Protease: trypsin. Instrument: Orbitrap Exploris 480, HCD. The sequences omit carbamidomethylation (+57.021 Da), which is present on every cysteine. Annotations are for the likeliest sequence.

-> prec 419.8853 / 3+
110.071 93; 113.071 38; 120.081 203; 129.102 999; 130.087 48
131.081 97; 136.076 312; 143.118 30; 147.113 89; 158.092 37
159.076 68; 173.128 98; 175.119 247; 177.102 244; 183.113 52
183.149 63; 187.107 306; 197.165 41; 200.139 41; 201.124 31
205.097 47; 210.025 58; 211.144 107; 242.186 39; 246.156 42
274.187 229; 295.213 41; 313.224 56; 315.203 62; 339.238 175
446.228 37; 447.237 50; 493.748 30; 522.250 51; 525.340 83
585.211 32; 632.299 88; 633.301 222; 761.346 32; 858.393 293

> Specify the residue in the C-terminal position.
Arginine (R)

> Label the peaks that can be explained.
a2 at 131.081; y1-NH3 at 158.092; b2 at 159.076; y1 at 175.119; y2 at 274.187; internal IKP at 339.238; y8^2 at 493.748; internal PNEED at 585.211; y6 at 761.346; y7 at 858.393

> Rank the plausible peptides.
ASIKPNEEDVR (0.98)

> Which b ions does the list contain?
b2.